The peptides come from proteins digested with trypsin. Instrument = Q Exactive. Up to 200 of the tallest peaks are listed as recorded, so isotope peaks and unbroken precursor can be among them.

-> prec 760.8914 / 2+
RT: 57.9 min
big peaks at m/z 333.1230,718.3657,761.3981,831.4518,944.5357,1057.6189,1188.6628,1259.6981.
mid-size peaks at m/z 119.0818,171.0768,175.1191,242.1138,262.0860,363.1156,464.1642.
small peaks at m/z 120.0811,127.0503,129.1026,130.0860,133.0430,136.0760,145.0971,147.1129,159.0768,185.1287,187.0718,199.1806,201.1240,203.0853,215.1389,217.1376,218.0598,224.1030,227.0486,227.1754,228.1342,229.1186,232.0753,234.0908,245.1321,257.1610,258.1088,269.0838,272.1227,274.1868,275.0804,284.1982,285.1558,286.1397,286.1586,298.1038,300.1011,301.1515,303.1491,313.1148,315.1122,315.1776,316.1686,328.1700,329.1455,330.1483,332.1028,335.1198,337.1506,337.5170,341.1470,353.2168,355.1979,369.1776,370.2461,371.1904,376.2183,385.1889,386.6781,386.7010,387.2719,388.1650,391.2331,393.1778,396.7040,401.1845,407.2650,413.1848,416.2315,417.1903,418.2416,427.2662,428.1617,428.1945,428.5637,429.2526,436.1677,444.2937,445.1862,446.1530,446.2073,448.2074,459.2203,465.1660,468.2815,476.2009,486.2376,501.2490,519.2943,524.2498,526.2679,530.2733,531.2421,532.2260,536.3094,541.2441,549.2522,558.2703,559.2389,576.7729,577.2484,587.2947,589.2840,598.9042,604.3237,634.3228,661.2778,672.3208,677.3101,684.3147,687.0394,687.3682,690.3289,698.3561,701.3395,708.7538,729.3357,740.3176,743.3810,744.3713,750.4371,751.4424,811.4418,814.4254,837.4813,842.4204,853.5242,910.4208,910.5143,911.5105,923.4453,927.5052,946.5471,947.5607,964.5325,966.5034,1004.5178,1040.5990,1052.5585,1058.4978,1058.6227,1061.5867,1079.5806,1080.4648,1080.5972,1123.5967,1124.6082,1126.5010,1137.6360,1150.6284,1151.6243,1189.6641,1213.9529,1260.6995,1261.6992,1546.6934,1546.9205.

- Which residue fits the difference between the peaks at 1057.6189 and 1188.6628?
  The gap amounts to 131.0439; the matching residue is methionine (M) at residue mass 131.0405.

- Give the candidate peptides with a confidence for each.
  TC[Carbamidomethyl]AMLIINC[Carbamidomethyl]GIVR (prob. 99%)

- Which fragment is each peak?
  133.0430 imm C(cam); 175.1191 y1; 199.1806 internal LI-CO; 203.0853 internal AM; 217.1376 internal ML-CO; 218.0598 internal C[Carbamidomethyl]G; 227.1754 internal LI; 228.1342 internal IN; 232.0753 internal C[Carbamidomethyl]A; 234.0908 a2; 245.1321 internal ML; 257.1610 y2-NH3; 262.0860 b2; 274.1868 y2; 275.0804 internal NC[Carbamidomethyl]; 315.1122 b3-H2O; 316.1686 internal AML; 332.1028 internal NC[Carbamidomethyl]G; 333.1230 b3; 363.1156 internal C[Carbamidomethyl]AM; 370.2461 y3-NH3; 387.2719 y3; 388.1650 internal INC[Carbamidomethyl]; 416.2315 y7++; 427.2662 y4-NH3; 429.2526 internal AMLI; 436.1677 a4; 444.2937 y4; 445.1862 internal INC[Carbamidomethyl]G; 446.1530 b4-H2O; 464.1642 b4; 465.1660 b4 isotope; 476.2009 internal C[Carbamidomethyl]AML; 501.2490 internal IINC[Carbamidomethyl]; 549.2522 a5; 559.2389 b5-H2O; 577.2484 b5; 587.2947 y5-NH3; 604.3237 y5; 672.3208 b6-H2O; 690.3289 b6; 701.3395 y6-NH3; 718.3657 y6; 814.4254 y7-NH3; 831.4518 y7; 927.5052 y8-NH3; 944.5357 y8; 1040.5990 y9-NH3; 1057.6189 y9; 1058.6227 y9 isotope; 1188.6628 y10; 1189.6641 y10 isotope; 1259.6981 y11; 1260.6995 y11 isotope; 1261.6992 y11 2nd isotope

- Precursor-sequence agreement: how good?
  Using the theoretical m/z of 760.8909, one obtains an error of +0.6 ppm.

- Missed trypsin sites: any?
  No.